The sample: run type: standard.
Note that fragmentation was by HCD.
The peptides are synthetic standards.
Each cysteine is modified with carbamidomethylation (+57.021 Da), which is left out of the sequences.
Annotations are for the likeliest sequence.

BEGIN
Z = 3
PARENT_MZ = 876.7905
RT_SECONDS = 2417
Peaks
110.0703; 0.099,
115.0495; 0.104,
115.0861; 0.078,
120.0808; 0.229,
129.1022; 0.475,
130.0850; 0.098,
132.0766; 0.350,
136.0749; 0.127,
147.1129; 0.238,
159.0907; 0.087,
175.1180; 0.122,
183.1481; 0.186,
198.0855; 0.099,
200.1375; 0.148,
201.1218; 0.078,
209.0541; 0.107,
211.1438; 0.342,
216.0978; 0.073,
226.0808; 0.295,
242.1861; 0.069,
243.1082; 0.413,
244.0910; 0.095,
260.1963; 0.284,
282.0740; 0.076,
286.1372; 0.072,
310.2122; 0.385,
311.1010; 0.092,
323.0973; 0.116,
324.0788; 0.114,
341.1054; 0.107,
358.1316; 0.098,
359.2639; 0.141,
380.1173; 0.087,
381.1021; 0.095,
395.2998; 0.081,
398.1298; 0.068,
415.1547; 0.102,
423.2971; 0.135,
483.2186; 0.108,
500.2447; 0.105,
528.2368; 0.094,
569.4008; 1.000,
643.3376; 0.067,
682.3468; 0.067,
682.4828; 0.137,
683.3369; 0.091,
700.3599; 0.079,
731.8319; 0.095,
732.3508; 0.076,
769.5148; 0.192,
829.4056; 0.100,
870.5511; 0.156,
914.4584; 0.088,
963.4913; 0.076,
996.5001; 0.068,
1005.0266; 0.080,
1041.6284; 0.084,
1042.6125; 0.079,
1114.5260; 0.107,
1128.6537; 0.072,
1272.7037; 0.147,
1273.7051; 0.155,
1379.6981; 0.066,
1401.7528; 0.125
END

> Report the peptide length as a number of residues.
26 residues long.

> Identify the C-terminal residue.
Lysine (K).

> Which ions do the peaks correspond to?
y1-H2O = 129.1022, y1-NH3 = 130.0850, y1 = 147.1129, internal-LP-CO = 183.1481, internal-NT-H2O = 198.0855, internal-AK = 200.1375, internal-SL = 201.1218, internal-LP = 211.1438, internal-NT = 216.0978, b2-NH3 = 226.0808, y2-H2O = 242.1861, b2 = 243.1082, internal-QD = 244.0910, y2 = 260.1963, internal-DGL = 286.1372, internal-PLV = 310.2122, b3-NH3 = 341.1054, b3 = 358.1316, y3 = 359.2639, b4-NH3 = 398.1298, b4 = 415.1547, internal-LPLV = 423.2971, a5 = 500.2447, b5 = 528.2368, y5 = 569.4008, y6 = 682.4828, y7 = 769.5148, y8 = 870.5511, y10 = 1041.6284, y11 = 1128.6537, y13 = 1272.7037, y13 13C = 1273.7051, y14 = 1401.7528

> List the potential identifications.
#1 NQDGLGESAKNIEGSSGNTSLPLVLK (0.99)